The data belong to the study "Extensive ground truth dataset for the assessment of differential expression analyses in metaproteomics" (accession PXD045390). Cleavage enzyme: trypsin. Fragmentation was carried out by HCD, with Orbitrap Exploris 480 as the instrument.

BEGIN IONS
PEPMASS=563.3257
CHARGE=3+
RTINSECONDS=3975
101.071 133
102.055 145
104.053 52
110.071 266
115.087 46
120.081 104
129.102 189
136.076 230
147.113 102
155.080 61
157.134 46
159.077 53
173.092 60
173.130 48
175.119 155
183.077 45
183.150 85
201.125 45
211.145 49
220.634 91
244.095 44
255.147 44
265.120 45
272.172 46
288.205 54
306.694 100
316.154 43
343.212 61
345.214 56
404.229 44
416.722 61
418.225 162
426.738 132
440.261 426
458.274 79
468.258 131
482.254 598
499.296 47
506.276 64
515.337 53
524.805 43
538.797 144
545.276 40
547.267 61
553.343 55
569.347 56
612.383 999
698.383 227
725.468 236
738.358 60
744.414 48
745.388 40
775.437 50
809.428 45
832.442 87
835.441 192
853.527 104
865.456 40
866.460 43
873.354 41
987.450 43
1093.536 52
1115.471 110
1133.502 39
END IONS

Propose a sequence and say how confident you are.
ERAVLEHQLPGVAIR [99%]

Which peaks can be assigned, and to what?
612.383 y6
482.254 b8^2
110.071 imm(H)
725.468 y7
698.383 b6
835.441 b7
418.225 b7^2
175.119 y1
102.055 a1
538.797 b9^2
101.071 imm(Q)
853.527 y8
306.694 y6^2
183.150 int(LP-CO)
155.080 int(PG)
569.347 b5
288.205 y2
211.145 int(LP)